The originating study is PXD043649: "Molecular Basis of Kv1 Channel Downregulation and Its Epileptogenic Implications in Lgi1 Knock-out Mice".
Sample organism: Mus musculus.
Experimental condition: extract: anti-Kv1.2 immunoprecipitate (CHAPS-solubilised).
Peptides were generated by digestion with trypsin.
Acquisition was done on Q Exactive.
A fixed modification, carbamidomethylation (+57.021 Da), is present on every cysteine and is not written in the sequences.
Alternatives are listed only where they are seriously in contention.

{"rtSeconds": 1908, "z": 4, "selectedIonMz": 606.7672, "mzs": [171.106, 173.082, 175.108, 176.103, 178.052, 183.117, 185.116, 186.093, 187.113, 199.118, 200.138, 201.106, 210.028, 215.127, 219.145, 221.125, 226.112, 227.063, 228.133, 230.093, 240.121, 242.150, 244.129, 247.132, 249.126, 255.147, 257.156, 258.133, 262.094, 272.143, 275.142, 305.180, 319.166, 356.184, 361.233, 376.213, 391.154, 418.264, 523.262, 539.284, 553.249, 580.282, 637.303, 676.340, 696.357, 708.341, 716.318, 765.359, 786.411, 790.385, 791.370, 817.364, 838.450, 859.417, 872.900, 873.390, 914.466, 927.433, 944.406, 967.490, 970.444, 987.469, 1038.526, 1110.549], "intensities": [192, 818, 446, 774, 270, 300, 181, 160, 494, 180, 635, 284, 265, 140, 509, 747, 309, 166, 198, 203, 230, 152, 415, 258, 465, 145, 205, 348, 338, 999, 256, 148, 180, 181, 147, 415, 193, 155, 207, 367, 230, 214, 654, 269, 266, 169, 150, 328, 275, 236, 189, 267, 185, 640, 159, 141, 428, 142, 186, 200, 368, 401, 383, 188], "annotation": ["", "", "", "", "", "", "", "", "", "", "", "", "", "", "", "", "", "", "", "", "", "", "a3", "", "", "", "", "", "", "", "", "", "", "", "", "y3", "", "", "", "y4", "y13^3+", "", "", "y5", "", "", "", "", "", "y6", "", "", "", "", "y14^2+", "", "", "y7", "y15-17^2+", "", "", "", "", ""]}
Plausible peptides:
- GDVFTCSVM[Oxidation]HEAFHNHYTQK (confidence 40%)
Precursor neutral mass: 2423.040 Da